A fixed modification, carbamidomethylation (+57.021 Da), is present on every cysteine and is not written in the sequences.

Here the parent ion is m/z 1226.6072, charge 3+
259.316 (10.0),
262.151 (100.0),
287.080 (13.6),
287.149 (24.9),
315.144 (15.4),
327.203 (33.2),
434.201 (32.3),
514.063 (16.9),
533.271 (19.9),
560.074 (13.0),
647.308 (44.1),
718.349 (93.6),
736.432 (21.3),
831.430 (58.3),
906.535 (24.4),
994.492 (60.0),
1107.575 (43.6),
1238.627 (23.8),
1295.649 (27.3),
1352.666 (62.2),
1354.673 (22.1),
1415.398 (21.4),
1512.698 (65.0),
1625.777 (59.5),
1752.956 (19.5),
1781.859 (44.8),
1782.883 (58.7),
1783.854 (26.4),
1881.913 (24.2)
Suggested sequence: QWPTKPQIAAVGSCCLVGVICGGMLYIANVGDSR (0.90)
Theoretical neutral mass: 3676.7986 Da
Precursor mass error: +0.3 ppm
Bond coverage: 15 of 33
Neutral mass: 3676.800 Da
Order not shown by the fragments: Q1-W2, P3-V17, G18-V19, G31-D32, S33-R34
Peak assignments: 262.151 -> y2+, 718.349 -> y7+, 1512.698 -> y14+, 1352.666 -> y13+, 994.492 -> y9+, 1625.777 -> y15+, 831.430 -> y8+, 1781.859 -> y17+, 647.308 -> y6+, 1107.575 -> y10+, 327.203 -> int PTK, 434.201 -> y4+, 1295.649 -> y12+, 287.149 -> a2+, 1238.627 -> y11+, 533.271 -> y5+, 315.144 -> b2+

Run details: Conditions of this sample: organism: Arabidopsis thaliana; strain: Columbia; material: native 2D gel piece of submerged culture medium; genotype: wild type; medium: B5 liquid medium with 1% sucrose; extract: in-gel Lys-C/trypsin digest; in-gel activity: negative control spot. Proteins were subjected to digestion with trypsin. Instrument: Q Exactive (fragmentation by HCD).